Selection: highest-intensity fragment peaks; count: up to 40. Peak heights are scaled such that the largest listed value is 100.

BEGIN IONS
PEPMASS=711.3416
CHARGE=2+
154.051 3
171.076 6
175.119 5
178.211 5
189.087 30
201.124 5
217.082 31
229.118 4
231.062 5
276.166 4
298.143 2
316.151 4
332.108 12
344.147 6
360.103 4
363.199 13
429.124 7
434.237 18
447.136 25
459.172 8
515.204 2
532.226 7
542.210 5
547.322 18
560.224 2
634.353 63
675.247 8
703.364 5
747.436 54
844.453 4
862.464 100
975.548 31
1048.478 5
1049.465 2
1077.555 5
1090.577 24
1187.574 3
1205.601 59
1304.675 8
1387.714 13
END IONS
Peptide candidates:
- SEDDLDLSLASTR - low, 60%
- SEDDLDLSIASTR - low, 40%
The I/L forms fit the peaks equally well.
Observed mass: 1420.669 Da
Fragment annotation (top candidate): y8+ 862.464 | y6+ 634.353 | y11+ 1205.601 | y7+ 747.436 | b2+ 217.082 | y9+ 975.548 | a2+ 189.087 | b4+ 447.136 | y10+ 1090.577 | y5+ 547.322 | y4+ 434.237 | y3+ 363.199 | b3+ 332.108 | b6+ 675.247 | internal DDLD 459.172 | a5+ 532.226 | b4-H2O+ 429.124 | internal DDL 344.147 | y1+ 175.119 | internal LS 201.124 | b5-H2O+ 542.210 | internal DD 231.062 | internal DL 229.118 | internal DLS 316.151 | y8-H2O+ 844.453 | internal EDD 360.103 | y2+ 276.166 | b5+ 560.224 | internal DLS-H2O 298.143

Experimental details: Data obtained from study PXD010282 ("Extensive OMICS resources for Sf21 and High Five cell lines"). Species listed for the study: Spodoptera frugiperda and Trichoplusia ni. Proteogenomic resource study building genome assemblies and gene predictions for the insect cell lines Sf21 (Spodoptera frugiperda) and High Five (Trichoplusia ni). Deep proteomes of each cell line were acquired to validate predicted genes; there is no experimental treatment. Recorded for this sample: strain: High Five; material: cells; extract: tryptic peptides, high pH reversed-phase prefractionated; method: MaxQuant Andromeda peak list, HCD FTMS. Protease used: trypsin. Processing: isotope clusters collapsed and converted to charge 1; other peaks left as measured.